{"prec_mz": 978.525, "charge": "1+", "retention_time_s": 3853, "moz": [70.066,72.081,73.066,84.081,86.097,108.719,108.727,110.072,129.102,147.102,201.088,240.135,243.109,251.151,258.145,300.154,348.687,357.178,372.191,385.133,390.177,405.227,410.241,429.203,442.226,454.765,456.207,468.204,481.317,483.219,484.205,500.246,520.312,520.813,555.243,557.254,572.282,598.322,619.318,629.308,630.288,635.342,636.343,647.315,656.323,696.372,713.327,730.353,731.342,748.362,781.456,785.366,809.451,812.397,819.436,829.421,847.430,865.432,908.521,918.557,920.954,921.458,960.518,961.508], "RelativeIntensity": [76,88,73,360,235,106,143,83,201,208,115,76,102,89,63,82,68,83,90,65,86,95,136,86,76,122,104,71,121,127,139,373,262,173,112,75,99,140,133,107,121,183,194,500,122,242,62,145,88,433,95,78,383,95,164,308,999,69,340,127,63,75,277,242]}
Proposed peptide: KENGAFTVL
Reliability: 0.99
Modifications: none | Explained intensity: 46% | Backbone bonds with an ion: 6 of 8 | Observed mass: 977.518 Da | Residues whose order the peaks leave open: K1-E2, G4-A5
Fragment matches: 72.081 is immonium V, 84.081 is immonium K-NH3, 86.097 is immonium L/I, 243.109 is internal NGA, 258.145 is b2, 372.191 is b3, 390.177 is internal NGAF, 483.219 is b5-NH3, 500.246 is b5, 619.318 is a6, 629.308 is b6-H2O, 630.288 is b6-NH3, 647.315 is b6, 730.353 is b7-H2O, 731.342 is b7-NH3, 748.362 is b7, 819.436 is a8, 829.421 is b8-H2O, 847.430 is b8, 960.518 is precursor-H2O

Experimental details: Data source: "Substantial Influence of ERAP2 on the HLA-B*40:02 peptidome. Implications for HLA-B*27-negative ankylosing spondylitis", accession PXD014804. Sample from Homo sapiens. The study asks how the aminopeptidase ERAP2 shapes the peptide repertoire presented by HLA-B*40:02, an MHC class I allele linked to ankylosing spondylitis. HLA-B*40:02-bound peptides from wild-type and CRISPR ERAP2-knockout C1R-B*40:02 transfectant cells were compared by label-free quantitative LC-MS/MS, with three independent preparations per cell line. Recorded for this sample: strain: HMy2.C1R transfected with HLA-B*40:02; material: B lymphoblastoid cells; extract: HLA class I-bound peptides (W6/32 immunoaffinity, acid elution). Enzyme: none (no digestion step). The instrument in this experiment was Q Exactive; ions were fragmented by HCD.